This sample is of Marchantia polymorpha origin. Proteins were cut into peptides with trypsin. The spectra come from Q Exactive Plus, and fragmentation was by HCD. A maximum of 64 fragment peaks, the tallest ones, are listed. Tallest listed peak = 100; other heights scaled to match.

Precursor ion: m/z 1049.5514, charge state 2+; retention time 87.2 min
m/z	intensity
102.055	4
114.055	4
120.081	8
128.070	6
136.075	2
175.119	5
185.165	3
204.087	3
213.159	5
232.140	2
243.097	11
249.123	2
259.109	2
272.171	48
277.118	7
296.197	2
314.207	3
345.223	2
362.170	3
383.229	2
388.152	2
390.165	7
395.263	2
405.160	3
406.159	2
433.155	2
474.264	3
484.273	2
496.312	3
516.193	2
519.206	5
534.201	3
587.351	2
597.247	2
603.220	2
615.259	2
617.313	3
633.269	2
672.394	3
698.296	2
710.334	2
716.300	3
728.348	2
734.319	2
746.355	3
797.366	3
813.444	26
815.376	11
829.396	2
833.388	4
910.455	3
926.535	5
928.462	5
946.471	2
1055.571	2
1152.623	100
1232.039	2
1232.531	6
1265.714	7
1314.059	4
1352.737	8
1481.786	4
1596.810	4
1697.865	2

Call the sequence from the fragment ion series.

At charge 2+, a precursor m/z of 1049.5514 gives a neutral mass of 2097.088 Da.

y ions: C-terminus first, starting mass water plus a proton (19.018):
y1 175.119: +156.101 = R
y2 232.140: +57.021 = G
y3 345.223: +113.083 = L/I
y4 474.264: +129.041 = E
y5 587.351: +113.087 = L/I
y7 813.444: +226.093 = a gap that could be E + P
y8 926.535: +113.091 = L/I
y9 1055.571: +129.036 = E
y10 1152.623: +97.052 = P
y11 1265.714: +113.091 = L/I
y12 1352.737: +87.023 = S
y13 1481.786: +129.049 = E
y14 1596.810: +115.024 = D
y15 1697.865: +101.055 = T
Last y ion to MH+: 400.23 = a gap (residues unknown)

b ladder as read from the N-terminus, with a proton (1.007) as the base:
b2 213.159: +212.152 = a gap that could be L/I + V
b3 314.207: +101.048 = T
b? 617.313: +303.106 = a gap (residues unknown)
b? 746.355: +129.042 = E
b? 833.388: +87.033 = S
b? 946.471: +113.083 = L/I

Across the two ladders, b 314.207 to the complement of y 1697.865: 87.03 = S

Together the steps give [gap 212.152]TSTDESLPEL[gap 226.093]LELGR, with each open stretch written as its mass. Mass does not tell L from I, so L stands for either.

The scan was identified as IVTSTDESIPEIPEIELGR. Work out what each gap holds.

212.152 Da is IV, whose residues add up to 212.152.
226.093 Da is PE, whose residues add up to 226.095.
Calculated mass 2097.084 Da; observed 2097.088 Da.

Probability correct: 0.99
What each peak is:
immonium E	102.055
y(1)	175.119
a(2)	185.165
b(2)	213.159
y(2)	232.140
b(3)-H2O	296.197
b(3)	314.207
y(3)	345.223
b(4)-H2O	383.229
int. TSTD	405.160
int. STDE	433.155
y(4)	474.264
b(5)-H2O	484.273
y(5)	587.351
b(6)	617.313
b(7)-H2O	728.348
b(7)	746.355
y(7)	813.444
b(8)-H2O	815.376
b(8)	833.388
y(8)	926.535
b(9)-H2O	928.462
b(9)	946.471
y(9)	1055.571
y(10)	1152.623
y(11)	1265.714
y(12)	1352.737
y(13)	1481.786
y(14)	1596.810
y(15)	1697.865